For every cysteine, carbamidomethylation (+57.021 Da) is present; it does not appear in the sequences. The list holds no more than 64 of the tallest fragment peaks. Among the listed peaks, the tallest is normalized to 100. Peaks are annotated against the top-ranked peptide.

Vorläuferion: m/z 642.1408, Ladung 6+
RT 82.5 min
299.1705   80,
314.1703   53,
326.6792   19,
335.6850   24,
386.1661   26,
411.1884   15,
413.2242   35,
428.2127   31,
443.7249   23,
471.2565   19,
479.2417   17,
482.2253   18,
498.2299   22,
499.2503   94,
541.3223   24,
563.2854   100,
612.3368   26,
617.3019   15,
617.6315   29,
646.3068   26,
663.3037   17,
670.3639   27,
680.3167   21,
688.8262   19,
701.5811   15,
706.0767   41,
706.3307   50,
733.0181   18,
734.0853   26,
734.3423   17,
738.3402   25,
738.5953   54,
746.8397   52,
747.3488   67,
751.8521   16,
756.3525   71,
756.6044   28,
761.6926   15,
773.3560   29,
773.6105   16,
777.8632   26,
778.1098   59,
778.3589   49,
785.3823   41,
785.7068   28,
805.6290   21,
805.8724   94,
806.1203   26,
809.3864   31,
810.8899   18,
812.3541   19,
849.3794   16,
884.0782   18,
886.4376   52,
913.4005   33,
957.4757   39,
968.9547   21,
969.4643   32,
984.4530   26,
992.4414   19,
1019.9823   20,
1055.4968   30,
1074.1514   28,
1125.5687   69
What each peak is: y10²⁺ at 563.2854; b5 at 499.2503; b3 at 299.1705; y10 at 1125.5687; int AIE at 314.1703; y13²⁺ at 746.8397; y7 at 886.4376; y6 at 785.3823; y8 at 957.4757; y3 at 413.2242; y18²⁺ isotope at 969.4643; b4 at 428.2127; y17³⁺ isotope at 617.6315; y5 at 670.3639; y18³⁺ at 646.3068; b6 at 612.3368; y13-NH3²⁺ at 738.3402; y5²⁺ at 335.6850; y4 at 541.3223; y7²⁺ at 443.7249; y13³⁺ at 498.2299; y18²⁺ at 968.9547; b22-NH3²⁺ at 1019.9823; a5 at 471.2565; y5-H2O²⁺ at 326.6792; y14²⁺ at 810.8899; b5-NH3 at 482.2253; y8²⁺ at 479.2417; y17³⁺ at 617.3019; y22³⁺ at 761.6926; b4-NH3 at 411.1884
Proposed sequence: NAIEALQSAEATSHAASSATSGTAKHDDPAATDEKHTR - 90%
Modified residues: none
Formula: C156H251N51O63
Theoretical neutral mass: 3846.8005 Da
Mass error: +0.2 ppm
Intensity explained: 51%
Bond coverage: 16 of 37
Protein match: Mitochondrial SSU ribosomal protein (ECC02_002768, A0A7J6YC73)
Residues: 308-345
Protein's organism: Trypanosoma cruzi
Precursor neutral mass: 3846.801 Da

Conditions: The study covers Leishmania tarentolae and Trypanosoma cruzi cruzi. Enzyme used for proteolysis: trypsin. Source instrument: Q Exactive.